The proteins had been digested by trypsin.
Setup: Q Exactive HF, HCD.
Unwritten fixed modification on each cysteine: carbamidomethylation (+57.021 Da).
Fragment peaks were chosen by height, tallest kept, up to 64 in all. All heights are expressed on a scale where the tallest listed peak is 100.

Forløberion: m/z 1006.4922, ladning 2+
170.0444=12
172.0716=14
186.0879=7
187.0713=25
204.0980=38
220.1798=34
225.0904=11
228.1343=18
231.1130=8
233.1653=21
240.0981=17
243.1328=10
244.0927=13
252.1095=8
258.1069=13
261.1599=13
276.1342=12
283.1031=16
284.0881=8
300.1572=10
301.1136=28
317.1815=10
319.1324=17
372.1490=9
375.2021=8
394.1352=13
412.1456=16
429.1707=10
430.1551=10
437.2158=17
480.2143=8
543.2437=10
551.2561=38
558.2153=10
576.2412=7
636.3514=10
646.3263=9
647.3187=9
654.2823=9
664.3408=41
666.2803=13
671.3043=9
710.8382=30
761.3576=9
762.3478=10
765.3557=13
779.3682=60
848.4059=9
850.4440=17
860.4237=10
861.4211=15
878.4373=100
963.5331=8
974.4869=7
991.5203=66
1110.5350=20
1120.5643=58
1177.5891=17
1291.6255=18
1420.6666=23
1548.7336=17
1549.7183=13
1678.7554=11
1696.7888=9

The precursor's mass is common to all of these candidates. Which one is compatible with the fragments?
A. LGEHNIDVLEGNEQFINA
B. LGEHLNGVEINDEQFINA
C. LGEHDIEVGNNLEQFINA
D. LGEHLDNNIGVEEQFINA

A; LGEHNIDVLEGNEQFINA.

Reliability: 99%
Assignments: int(GN) 172.0716, y2-H2O 186.0879, y2-NH3 187.0713, y2 204.0980, int(NI) 228.1343, int(FI-CO) 233.1653, int(EQ-H2O) 240.0981, int(LE) 243.1328, int(NE) 244.0927, int(HN) 252.1095, int(EQ) 258.1069, int(FI) 261.1599, int(QF) 276.1342, int(EGN-H2O) 283.1031, b3 300.1572, int(EGN) 301.1136, y3 317.1815, int(NEQ) 372.1490, int(FIN) 375.2021, int(GNEQ) 429.1707, int(EGNE) 430.1551, b4 437.2158, b5 551.2561, a6 636.3514, b12^2+ 646.3263, b6-NH3 647.3187, b6 664.3408, b13^2+ 710.8382, b7-H2O 761.3576, b7-NH3 762.3478, b7 779.3682, b15^2+ 848.4059, a8 850.4440, b8-H2O 860.4237, b8-NH3 861.4211, b8 878.4373, a9 963.5331, b9-NH3 974.4869, b9 991.5203, b10 1120.5643, b11 1177.5891, b12 1291.6255, b13 1420.6666, b14 1548.7336, b15-NH3 1678.7554